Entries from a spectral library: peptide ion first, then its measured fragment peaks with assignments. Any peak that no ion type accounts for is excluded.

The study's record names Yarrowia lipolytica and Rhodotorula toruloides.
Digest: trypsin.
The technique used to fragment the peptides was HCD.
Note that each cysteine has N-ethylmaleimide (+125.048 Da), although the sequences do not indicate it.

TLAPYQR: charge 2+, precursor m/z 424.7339
136.075: 0.01 Imm-Y
141.101: 0.02 int(AP-CO)
169.096: 0.02 int(AP)
175.118: 0.11 y1+
187.143: 1.00 a2+
215.138: 0.48 b2+
233.127: 0.02 int(PY-CO)
261.122: 0.02 int(PY)
282.149: 0.30 y4++
286.175: 0.06 b3+
292.129: 0.01 int(YQ)
303.176: 0.03 y2+
317.668: 0.07 y5++
389.181: 0.02 int(PYQ)
466.239: 0.07 y3+
546.266: 0.04 y4-NH3+
563.292: 0.81 y4+
617.305: 0.04 y5-NH3+
634.329: 0.93 y5+
747.412: 0.03 y6+
Confidence: high

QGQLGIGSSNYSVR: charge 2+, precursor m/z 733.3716
168.075: 0.04 b2-H2O+
175.118: 0.04 y1+
186.086: 0.04 b2+
258.145: 0.05 int(IGS)
297.118: 0.27 b3-NH3+
314.145: 0.18 b3+
410.204: 0.09 b4-NH3+
427.228: 0.04 b4+
467.223: 0.24 b5-NH3+
576.801: 0.04 y11++
580.310: 0.04 b6-NH3+
724.365: 0.75 precursor-H2O++
725.356: 0.07 y6+
812.386: 0.13 y7+
869.409: 1.00 y8+
982.493: 0.25 y9+
1039.513: 0.73 y10+
1152.596: 0.35 y11+
1280.664: 0.06 y12+
Confidence: high

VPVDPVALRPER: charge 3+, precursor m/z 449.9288
169.132: 0.23 a2+
175.118: 0.05 y1+
197.127: 0.11 b2+
312.154: 0.07 int(PVD)
401.212: 0.02 y3+
416.905: 0.86 y11+++
460.768: 0.03 y8-NH3++
469.281: 1.00 y8++
518.284: 0.01 y9-NH3++
526.794: 0.53 y9++
576.329: 0.50 y10++
624.855: 0.39 y11++
653.366: 0.01 y5-NH3+
724.407: 0.04 y6-NH3+
937.557: 0.01 y8+
Confidence: high

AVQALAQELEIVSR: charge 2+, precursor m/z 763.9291
143.117: 0.13 a2+
171.112: 0.15 b2+
175.118: 0.11 y1+
185.128: 0.08 int(AL)
200.103: 0.10 int(QA)
256.164: 0.06 int(ALA)
262.150: 0.14 y2+
299.171: 0.30 b3+
313.185: 0.07 int(QAL)
361.219: 0.13 y3+
370.208: 0.39 b4+
384.223: 0.09 int(QALA)
455.299: 0.06 a5+
474.302: 0.10 y4+
483.290: 0.13 b5+
554.328: 0.08 b6+
603.345: 0.12 y5+
669.871: 0.17 y12-H2O++
678.876: 0.08 y12++
716.427: 0.19 y6+
845.472: 0.31 y7+
956.505: 0.07 y8-NH3+
973.529: 0.49 y8+
1044.567: 1.00 y9+
1053.549: 0.07 b10+
1157.654: 0.40 y10+
1228.685: 0.49 y11+
1356.751: 0.08 y12+
Confidence: high

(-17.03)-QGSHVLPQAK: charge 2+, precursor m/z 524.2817
110.071: 0.05 Imm-H
129.102: 0.22 y1-H2O+
130.086: 0.11 y1-NH3+
147.112: 0.28 y1+
200.139: 0.05 y2-H2O+
218.150: 0.28 y2+
226.119: 0.10 int(PQ)
297.156: 0.06 int(PQA)
329.182: 0.04 y3-NH3+
346.208: 0.05 y3+
365.156: 0.23 a4+
375.140: 0.03 b4-H2O+
393.152: 0.51 b4+
396.739: 0.14 y7++
415.711: 0.04 b8++
426.236: 0.03 y4-NH3+
440.255: 0.05 y8++
443.261: 0.72 y4+
464.225: 0.34 a5+
492.220: 0.73 b5+
515.275: 0.13 precursor-H2O++
515.769: 0.10 precursor-NH3++
556.345: 0.60 y5+
577.309: 0.07 a6+
605.303: 1.00 b6+
655.413: 0.30 y6+
702.356: 0.07 b7+
802.417: 0.05 a8+
830.414: 0.34 b8+
901.449: 0.24 b9+
Confidence: high

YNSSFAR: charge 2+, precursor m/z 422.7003
120.081: 0.02 Imm-F
136.075: 1.00 Imm-Y
158.092: 0.02 y1-NH3+
175.118: 0.10 y1+
229.129: 0.03 y2-NH3+
246.156: 0.06 y2+
250.118: 0.03 a2+
261.087: 0.11 b2-NH3+
278.113: 0.12 b2+
332.163: 0.02 y6-H2O++
332.654: 0.01 y6-NH3++
376.198: 0.01 y3-NH3+
393.224: 0.15 y3+
414.186: 0.01 precursor-NH3++
480.256: 0.15 y4+
549.280: 0.04 y5-H2O+
567.288: 0.69 y5+
663.322: 0.07 y6-H2O+
664.305: 0.24 y6-NH3+
681.331: 0.40 y6+
Confidence: high